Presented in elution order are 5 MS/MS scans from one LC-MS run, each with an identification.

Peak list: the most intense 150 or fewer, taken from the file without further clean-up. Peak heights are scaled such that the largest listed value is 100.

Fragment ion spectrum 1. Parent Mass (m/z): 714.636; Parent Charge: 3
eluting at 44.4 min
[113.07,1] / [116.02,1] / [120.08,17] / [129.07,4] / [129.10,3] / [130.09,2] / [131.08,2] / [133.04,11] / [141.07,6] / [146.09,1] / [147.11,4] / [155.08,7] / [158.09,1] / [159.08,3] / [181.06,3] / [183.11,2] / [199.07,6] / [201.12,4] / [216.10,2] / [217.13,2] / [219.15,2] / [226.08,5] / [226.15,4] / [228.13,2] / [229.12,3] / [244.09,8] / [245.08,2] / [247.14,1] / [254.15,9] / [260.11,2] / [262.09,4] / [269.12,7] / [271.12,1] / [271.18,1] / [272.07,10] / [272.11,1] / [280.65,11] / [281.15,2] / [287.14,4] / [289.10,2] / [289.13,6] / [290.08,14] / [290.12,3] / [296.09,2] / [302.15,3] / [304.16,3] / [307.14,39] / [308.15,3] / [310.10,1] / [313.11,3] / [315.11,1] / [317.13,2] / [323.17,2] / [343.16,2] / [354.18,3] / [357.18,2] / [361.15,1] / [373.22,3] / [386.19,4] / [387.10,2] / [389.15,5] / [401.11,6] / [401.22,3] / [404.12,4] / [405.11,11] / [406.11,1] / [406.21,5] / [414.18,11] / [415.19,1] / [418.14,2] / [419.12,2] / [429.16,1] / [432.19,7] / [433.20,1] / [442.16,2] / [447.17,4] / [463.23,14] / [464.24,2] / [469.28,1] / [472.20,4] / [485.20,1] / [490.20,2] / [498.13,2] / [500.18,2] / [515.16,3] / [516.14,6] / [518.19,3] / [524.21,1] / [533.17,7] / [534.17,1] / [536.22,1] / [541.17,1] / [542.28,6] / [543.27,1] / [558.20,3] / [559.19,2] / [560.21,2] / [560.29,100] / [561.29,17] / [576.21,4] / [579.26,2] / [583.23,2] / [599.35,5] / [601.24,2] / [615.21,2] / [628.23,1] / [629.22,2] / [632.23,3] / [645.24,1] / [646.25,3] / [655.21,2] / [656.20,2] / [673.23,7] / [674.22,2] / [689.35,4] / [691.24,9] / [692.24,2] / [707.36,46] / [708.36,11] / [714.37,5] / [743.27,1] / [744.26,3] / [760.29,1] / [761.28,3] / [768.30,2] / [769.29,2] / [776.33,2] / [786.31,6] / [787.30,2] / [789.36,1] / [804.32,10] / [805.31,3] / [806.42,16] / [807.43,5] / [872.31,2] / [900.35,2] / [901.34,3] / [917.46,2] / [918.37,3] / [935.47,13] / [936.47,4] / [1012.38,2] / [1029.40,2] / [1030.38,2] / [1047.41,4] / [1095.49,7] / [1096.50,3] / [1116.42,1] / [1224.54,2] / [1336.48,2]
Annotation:
m/z 147.11: y1+ +K
m/z 307.14: y2+ +C[+57.0215]
m/z 406.21: y3+ +V
m/z 463.23: y4+ +G
m/z 560.29: y5+ +P
m/z 280.65: y5++
m/z 707.36: y6+ +F
m/z 354.18: y6++
m/z 806.42: y7+ +V
m/z 935.47: y8+ +E
m/z 1095.49: y9+ +C[+57.0215]
m/z 1224.54: y10+ +E
m/z 159.08: b2+ +GT
m/z 287.14: b3+ +Q
m/z 447.17: b4+ +C[+57.0215]
m/z 576.21: b5+ +E
m/z 691.24: b6+ +D
m/z 804.32: b7+ +I
m/z 918.37: b8+ +N
m/z 1047.41: b9+ +E
m/z 1336.48: b11+ +C[+57.0215]E
m/z 129.10: y1-H2O+
m/z 130.09: y1-NH3+
m/z 289.13: y2-H2O+
m/z 290.12: y2-NH3+
m/z 917.46: y8-H2O+
m/z 141.07: b2-H2O+
m/z 269.12: b3-H2O+
m/z 429.16: b4-H2O+
m/z 558.20: b5-H2O+
m/z 673.23: b6-H2O+
m/z 786.31: b7-H2O+
m/z 900.35: b8-H2O+
m/z 901.34: b8-NH3+
m/z 1029.40: b9-H2O+
m/z 1030.38: b9-NH3+
m/z 131.08: a2+
m/z 776.33: a7+
m/z 155.08: internal PG
m/z 201.12: internal DI-CO
m/z 216.10: internal NE-CO
m/z 219.15: internal VF-CO
m/z 226.08: internal NE-H2O
m/z 228.13: internal IN
m/z 229.12: internal DI
m/z 244.09: internal NE
m/z 245.08: internal ED
m/z 247.14: internal VF
m/z 254.15: internal PGV
m/z 260.11: internal VC[+57.0215]
m/z 262.09: internal C[+57.0215]E-CO
m/z 272.07: internal C[+57.0215]E-H2O
m/z 289.10: internal QC[+57.0215]
m/z 290.08: internal C[+57.0215]E
m/z 302.15: internal FPG
m/z 317.13: internal GVC[+57.0215]
m/z 343.16: internal DIN
m/z 357.18: internal INE
m/z 387.10: internal C[+57.0215]ED-H2O
m/z 389.15: internal C[+57.0215]EV
m/z 401.11: internal EC[+57.0215]E-H2O
m/z 401.22: internal VFPG
m/z 404.12: internal NEC[+57.0215]
m/z 405.11: internal C[+57.0215]ED
m/z 414.18: internal PGVC[+57.0215]
m/z 418.14: internal QC[+57.0215]E
m/z 419.12: internal EC[+57.0215]E
m/z 518.19: internal C[+57.0215]EDI
m/z 533.17: internal QC[+57.0215]ED
m/z 536.22: internal C[+57.0215]EVF
m/z 120.08: imm(F)
m/z 133.04: imm(C(cam))
m/z 281.15: y5++ 13C
m/z 308.15: y2+ 13C
m/z 406.11: internal C[+57.0215]ED 13C
m/z 415.19: internal PGVC[+57.0215] 13C
m/z 464.24: y4+ 13C
m/z 534.17: internal QC[+57.0215]ED 13C
m/z 561.29: y5+ 13C
m/z 692.24: b6+ 13C
m/z 708.36: y6+ 13C
m/z 807.43: y7+ 13C
m/z 936.47: y8+ 13C
m/z 1096.50: y9+ 13C
Peptide: GTQC[+57.0215]EDINEC[+57.0215]EVFPGVC[+57.0215]K (0.99)

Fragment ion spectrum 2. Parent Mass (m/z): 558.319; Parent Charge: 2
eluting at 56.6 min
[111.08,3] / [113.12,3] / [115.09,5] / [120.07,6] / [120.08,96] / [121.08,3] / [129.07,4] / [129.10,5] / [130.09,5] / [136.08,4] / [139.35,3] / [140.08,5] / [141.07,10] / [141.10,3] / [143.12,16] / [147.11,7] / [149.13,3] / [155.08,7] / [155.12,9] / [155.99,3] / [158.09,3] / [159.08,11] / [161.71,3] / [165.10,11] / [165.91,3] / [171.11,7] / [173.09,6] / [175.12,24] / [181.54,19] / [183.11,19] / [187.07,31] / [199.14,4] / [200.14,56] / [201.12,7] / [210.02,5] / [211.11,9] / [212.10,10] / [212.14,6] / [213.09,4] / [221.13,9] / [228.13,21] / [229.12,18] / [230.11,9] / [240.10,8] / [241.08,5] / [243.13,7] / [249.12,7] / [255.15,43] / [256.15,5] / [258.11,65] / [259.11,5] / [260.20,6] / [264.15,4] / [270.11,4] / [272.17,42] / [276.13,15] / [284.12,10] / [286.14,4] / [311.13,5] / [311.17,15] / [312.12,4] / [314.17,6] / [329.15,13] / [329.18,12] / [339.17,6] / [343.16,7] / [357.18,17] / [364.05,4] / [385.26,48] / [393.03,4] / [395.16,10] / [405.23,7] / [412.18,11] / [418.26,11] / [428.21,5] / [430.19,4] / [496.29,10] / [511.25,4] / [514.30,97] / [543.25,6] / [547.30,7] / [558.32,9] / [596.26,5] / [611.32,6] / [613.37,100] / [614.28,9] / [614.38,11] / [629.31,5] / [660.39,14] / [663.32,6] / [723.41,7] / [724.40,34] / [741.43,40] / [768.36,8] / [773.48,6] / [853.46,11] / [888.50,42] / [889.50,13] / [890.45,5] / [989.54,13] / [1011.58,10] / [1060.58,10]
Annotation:
m/z 147.11: y1+ +K
m/z 260.20: y2+ +I
m/z 418.26: y4+ +SA
m/z 547.30: y5+ +E
m/z 660.39: y6+ +L
m/z 773.48: y7+ +I
m/z 888.50: y8+ +D
m/z 228.13: b2+ +NI
m/z 343.16: b3+ +D
m/z 129.10: y1-H2O+
m/z 130.09: y1-NH3+
m/z 211.11: b2-NH3+
m/z 200.14: a2+
m/z 558.32: p++
m/z 889.50: y8+ 13C
Peptide: NIDILESAIK (0.90)
Probable second peptide in the scan: ADAVQEATFQVELPR (3+, m/z 558.62): y1+ 175.12, b2+ 187.07, b3+ 258.11, y2+ 272.17, b4+ 357.18, y3+ 385.26, y4+ 514.30, y5+ 613.37, b6+ 614.28, y6+ 741.43, y8+ 989.54, y9+ 1060.58

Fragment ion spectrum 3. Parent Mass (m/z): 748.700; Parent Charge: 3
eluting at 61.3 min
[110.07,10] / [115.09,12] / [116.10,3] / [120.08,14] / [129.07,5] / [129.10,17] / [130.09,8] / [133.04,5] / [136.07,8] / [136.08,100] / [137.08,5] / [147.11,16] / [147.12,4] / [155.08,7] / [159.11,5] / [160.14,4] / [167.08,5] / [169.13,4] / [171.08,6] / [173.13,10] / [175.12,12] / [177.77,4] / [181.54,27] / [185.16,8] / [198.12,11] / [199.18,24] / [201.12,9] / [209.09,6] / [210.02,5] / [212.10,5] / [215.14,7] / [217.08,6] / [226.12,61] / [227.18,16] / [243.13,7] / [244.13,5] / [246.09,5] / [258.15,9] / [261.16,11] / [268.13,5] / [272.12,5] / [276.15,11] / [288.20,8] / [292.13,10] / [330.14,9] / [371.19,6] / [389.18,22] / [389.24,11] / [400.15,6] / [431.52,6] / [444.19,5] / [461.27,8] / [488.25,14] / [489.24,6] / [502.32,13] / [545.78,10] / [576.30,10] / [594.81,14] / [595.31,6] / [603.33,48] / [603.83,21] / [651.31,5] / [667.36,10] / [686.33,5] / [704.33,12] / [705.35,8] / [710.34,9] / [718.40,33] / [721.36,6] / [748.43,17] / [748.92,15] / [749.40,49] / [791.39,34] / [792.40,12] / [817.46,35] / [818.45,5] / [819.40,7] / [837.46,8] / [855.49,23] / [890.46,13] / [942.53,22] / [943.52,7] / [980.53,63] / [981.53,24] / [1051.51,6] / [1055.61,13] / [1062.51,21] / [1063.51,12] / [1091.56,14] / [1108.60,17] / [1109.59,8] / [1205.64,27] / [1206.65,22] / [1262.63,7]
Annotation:
m/z 147.11: y1+ +K
m/z 261.16: y2+ +N
m/z 461.27: y4+ +SI
m/z 576.30: y5+ +D
m/z 791.39: y7+ +SQ
m/z 890.46: y8+ +V
m/z 1062.51: y10+ +GD
m/z 1262.63: y12+ +SL
m/z 227.18: b2+ +LI
m/z 819.40: b7+
m/z 129.10: y1-H2O+
m/z 130.09: y1-NH3+
m/z 244.13: y2-NH3+
m/z 704.33: y13-H2O++
m/z 1051.51: b9-H2O+
m/z 199.18: a2+
m/z 258.15: internal SLG
m/z 272.12: internal GDV
m/z 136.08: imm(Y)
m/z 137.08: imm(Y) 13C
m/z 792.40: y7+ 13C
m/z 1063.51: y10+ 13C
Peptide: LIMNPSYYSLGDVSQDSINK (0.99)
Probable second peptide in the scan: AGYPQYVSEILEK (2+, m/z 748.89): b2+ 129.07, y2+ 276.15, b3+ 292.13, b4+ 389.18, y3+ 389.24, y4+ 502.32, y6+ 718.40, y8+ 980.53, y9+ 1108.60, y10+ 1205.64

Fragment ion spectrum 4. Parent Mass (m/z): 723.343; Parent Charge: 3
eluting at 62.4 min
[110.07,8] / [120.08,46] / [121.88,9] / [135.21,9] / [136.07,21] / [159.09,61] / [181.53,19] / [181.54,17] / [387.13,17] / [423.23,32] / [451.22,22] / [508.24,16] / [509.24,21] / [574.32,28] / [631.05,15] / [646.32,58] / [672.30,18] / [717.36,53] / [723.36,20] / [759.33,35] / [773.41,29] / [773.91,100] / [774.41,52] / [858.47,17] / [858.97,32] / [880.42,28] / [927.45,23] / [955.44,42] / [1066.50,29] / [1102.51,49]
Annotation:
m/z 646.32: y5+
m/z 717.36: y6+ +A
m/z 880.42: y7+ +Y
m/z 1066.50: y8+ +W
m/z 672.30: b6+
m/z 759.33: b7+ +S
m/z 955.44: b9+ +PV
m/z 1102.51: b10+ +F
m/z 120.08: b2-NH3++
m/z 927.45: a9+
m/z 387.13: internal PEC[+57.0215]
m/z 136.07: imm(Y)
m/z 159.09: imm(W)
Peptide: VREDGDSPVFWYAPEC[+57.0215]LK (0.90)

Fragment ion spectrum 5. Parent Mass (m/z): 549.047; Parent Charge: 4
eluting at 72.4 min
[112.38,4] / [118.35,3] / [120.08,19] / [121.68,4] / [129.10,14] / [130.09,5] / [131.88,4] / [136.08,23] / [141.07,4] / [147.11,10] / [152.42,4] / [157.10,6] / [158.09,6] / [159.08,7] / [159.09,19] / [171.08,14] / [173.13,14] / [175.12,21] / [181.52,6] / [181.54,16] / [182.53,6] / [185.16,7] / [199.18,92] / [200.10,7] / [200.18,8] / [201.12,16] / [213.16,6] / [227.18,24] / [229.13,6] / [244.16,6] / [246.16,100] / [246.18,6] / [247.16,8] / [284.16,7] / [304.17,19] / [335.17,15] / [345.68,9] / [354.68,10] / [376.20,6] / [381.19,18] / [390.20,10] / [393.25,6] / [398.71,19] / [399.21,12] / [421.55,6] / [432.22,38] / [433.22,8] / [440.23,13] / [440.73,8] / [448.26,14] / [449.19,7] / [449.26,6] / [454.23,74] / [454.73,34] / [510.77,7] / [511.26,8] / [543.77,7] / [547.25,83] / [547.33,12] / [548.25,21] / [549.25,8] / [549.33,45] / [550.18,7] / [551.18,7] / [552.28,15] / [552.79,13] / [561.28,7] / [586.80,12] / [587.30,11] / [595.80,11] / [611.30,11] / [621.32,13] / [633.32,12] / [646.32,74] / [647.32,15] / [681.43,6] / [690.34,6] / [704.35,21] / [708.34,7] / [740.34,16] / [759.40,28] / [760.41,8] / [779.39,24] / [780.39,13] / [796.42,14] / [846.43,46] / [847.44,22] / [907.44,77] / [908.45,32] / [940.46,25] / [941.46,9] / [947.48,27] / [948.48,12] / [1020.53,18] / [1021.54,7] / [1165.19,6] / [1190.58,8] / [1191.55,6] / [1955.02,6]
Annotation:
m/z 175.12: y1+ +R
m/z 246.16: y2+ +A
m/z 432.22: y4+ +AD
m/z 547.25: y5+ +D
m/z 646.32: y6+ +V
m/z 759.40: y7+ +L
m/z 846.43: y8+ +S
m/z 947.48: y9+ +T
m/z 227.18: b2+ +LI
m/z 158.09: y1-NH3+
m/z 229.13: y2-NH3+
m/z 199.18: a2+
m/z 141.07: internal AS-H2O
m/z 159.08: internal AS
m/z 173.13: internal SL-CO
m/z 185.16: internal LV-CO
m/z 200.10: internal AQ
m/z 201.12: internal SL
m/z 213.16: internal LV
m/z 611.30: internal PFHAAS
m/z 621.32: internal PPFHAA
m/z 120.08: imm(F)
m/z 200.18: a2+ 13C
m/z 247.16: y2+ 13C
m/z 433.22: y4+ 13C
m/z 548.25: y5+ 13C
m/z 549.25: y5+ 13C2
m/z 647.32: y6+ 13C
m/z 847.44: y8+ 13C
m/z 948.48: y9+ 13C
Peptide: LIPPFHAASAQLTSLVDADAR (0.90)

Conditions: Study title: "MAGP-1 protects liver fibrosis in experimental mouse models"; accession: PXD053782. The sample was taken from Mus musculus. Experimental condition: material: liver extracellular matrix scaffold; genotype: wild type (Mfap2+/+ littermate); treatment: carbon tetrachloride (CCl4) injection; time: 8 weeks of CCl4; extract: decellularized insoluble matrix, in-solution digest. Digest: trypsin. Fragment spectra were generated by HCD and measured on LTQ Orbitrap Elite.